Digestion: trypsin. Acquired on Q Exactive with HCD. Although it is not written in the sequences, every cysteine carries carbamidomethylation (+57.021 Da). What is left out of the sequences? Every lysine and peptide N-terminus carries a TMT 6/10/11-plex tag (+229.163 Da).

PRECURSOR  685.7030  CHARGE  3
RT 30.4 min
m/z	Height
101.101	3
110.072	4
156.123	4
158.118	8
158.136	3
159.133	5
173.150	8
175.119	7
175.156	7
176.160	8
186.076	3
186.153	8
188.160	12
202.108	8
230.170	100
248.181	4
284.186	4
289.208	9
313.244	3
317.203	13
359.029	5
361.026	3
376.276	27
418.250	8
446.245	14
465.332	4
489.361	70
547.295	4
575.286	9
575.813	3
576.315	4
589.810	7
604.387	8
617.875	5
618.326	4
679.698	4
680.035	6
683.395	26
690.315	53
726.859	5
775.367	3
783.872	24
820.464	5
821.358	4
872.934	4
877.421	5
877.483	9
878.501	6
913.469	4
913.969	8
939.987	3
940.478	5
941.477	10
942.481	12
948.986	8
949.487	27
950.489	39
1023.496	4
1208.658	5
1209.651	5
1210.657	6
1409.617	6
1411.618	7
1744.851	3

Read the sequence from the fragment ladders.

With m/z 685.7030 and charge 3+, the precursor has a neutral mass of 2054.087 Da.

y series, C-terminal end first, starting from the mass of water plus a proton (19.018):
y1 376.276: +357.258 = K(+229.16)
y2 489.361: +113.085 = L/I
y3 604.387: +115.026 = D
y5 820.464: +216.077 = a gap, perhaps D + T, or E + S
y6 877.483: +57.019 = G
Step from the final y ion to the whole peptide (MH+): 1177.61 = an open gap

b ladder, read from the N-terminal end, beginning with a proton (1.007):
b1 317.203: +316.196 = S with the terminal +229.16
b2 446.245: +129.042 = E
b3 575.286: +129.041 = E
b4 690.315: +115.029 = D
b5 821.358: +131.043 = M

Joining the ladders at b 821.358 and y 877.483: 357.26 = K(+229.16)

Result: SEEDMKG[216.077]DLK, incomplete where a mass is shown. Any L could be I.

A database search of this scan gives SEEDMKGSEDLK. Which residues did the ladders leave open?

The gap of 216.077 is SE, calculated 216.075.
Its calculated mass is 2054.081 Da, and the precursor gives 2054.087.

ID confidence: secure, 99%
Peak labels: 230.17 (cleaved tag), 489.36 (y2), 690.32 (b4), 376.28 (y1), 683.40 (y8++), 783.87 (b10++), 446.25 (b2), 317.20 (b1), 877.48 (y6), 289.21 (a1), 575.29 (b3), 418.25 (a2), 604.39 (y3), 589.81 (b6++), 680.04 (parent-H2O+++ 13C), 820.46 (y5), 617.88 (y7++), 547.30 (a3), 679.70 (parent-H2O+++), 618.33 (b7++), 821.36 (b5)